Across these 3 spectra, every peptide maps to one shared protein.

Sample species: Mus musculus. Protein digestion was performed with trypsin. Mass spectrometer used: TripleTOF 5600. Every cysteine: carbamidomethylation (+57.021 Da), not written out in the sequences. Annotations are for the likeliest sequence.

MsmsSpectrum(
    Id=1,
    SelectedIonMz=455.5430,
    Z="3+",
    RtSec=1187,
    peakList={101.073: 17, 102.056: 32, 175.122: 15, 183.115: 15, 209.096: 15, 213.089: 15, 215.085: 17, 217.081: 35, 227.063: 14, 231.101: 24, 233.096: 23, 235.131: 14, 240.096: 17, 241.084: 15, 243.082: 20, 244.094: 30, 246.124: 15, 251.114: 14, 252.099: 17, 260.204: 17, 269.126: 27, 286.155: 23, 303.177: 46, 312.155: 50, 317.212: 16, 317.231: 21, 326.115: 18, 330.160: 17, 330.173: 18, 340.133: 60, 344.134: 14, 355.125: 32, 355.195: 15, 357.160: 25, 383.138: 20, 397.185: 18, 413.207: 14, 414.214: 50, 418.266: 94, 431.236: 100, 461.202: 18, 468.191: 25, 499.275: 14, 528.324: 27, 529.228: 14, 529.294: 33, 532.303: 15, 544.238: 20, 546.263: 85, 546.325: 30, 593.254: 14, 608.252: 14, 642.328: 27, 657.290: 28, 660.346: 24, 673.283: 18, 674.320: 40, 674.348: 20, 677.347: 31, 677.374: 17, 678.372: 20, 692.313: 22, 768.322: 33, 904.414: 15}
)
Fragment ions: 431.24 = y3, 546.26 = y4, 312.16 = b3-H2O, 414.21 = y3-NH3, 303.18 = y2, 674.32 = y5, 102.06 = immonium E, 657.29 = y5-NH3, 286.16 = y2-NH3, 544.24 = b5-H2O, 461.20 = b4, 673.28 = b6-H2O, 330.16 = b3, 175.12 = y1, 183.12 = b2-H2O, 904.41 = y7, 529.23 = y4-NH3
Call: LSEMTEQDQQR (confidence 0.99)

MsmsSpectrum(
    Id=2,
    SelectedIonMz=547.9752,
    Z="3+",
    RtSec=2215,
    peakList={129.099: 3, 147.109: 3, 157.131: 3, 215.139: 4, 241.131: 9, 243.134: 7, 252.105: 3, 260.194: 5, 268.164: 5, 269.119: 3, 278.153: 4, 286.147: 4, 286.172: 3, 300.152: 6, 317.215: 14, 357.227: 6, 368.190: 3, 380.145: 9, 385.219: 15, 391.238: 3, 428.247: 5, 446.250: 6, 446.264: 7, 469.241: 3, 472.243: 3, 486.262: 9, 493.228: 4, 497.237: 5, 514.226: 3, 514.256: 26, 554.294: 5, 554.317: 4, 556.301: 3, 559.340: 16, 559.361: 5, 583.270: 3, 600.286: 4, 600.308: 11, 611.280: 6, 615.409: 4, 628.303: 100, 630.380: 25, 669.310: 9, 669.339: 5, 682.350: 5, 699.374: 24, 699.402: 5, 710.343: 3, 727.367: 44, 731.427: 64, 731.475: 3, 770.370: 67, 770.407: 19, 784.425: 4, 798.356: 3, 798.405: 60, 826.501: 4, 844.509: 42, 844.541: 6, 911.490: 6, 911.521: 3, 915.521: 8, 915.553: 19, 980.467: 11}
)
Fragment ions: 628.30 = b5, 731.43 = y7, 798.41 = b7, 727.37 = b6, 844.51 = y8, 514.26 = b4, 630.38 = y6, 699.37 = a6, 770.41 = a7, 915.55 = y9, 559.34 = y5, 385.22 = b3, 317.22 = y3, 600.31 = a5, 486.26 = a4, 243.13 = internal LE, 446.26 = y4, 611.28 = b5-NH3, 300.15 = internal LEG, 911.49 = b8, 357.23 = a3, 428.25 = y4-H2O, 268.16 = internal AIT-H2O, 497.24 = b4-NH3, 260.19 = y2, 826.50 = y8-H2O, 215.14 = internal IT, 286.15 = b2, 147.11 = y1, 368.19 = b3-NH3, 710.34 = b6-NH3, 269.12 = b2-NH3, 286.17 = internal AIT
Call: REVENVAITALEGLK (confidence 0.99)

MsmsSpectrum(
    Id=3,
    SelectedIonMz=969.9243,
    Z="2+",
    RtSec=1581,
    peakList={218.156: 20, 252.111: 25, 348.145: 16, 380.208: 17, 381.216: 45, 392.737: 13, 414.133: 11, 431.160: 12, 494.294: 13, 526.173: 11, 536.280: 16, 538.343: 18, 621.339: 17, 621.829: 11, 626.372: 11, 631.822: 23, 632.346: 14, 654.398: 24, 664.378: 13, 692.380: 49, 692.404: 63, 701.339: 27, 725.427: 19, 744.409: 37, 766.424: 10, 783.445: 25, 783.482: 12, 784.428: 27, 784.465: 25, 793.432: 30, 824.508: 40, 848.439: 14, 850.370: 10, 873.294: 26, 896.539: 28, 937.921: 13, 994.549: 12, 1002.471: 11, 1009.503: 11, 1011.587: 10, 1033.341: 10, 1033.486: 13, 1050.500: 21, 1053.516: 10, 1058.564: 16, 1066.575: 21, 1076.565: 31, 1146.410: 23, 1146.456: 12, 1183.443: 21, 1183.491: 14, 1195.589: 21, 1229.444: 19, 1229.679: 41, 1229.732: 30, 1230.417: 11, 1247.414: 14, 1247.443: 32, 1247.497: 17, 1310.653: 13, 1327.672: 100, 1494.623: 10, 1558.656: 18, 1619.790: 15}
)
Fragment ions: 692.40 = y6, 381.22 = y3, 1247.44 = b10, 793.43 = y7, 873.29 = b7, 252.11 = b2, 1146.41 = b9, 1066.58 = y9, 1195.59 = y10, 1229.44 = b10-H2O, 1558.66 = b13, 348.15 = b3-H2O, 494.29 = y4, 526.17 = b4, 1230.42 = b10-NH3, 1033.34 = b8
Call: HNNCM[+15.9949]AECLTPTIYAK (confidence 0.99)

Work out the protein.
Creatine kinase S-type, mitochondrial (Ckmt2, Q6P8J7).

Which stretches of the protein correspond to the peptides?
HNNCMAECLTPTIYAK (60-75), REVENVAITALEGLK (186-200), LSEMTEQDQQR (210-220).

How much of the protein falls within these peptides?
The coverage comes to 42 of 419 residues, or 10%.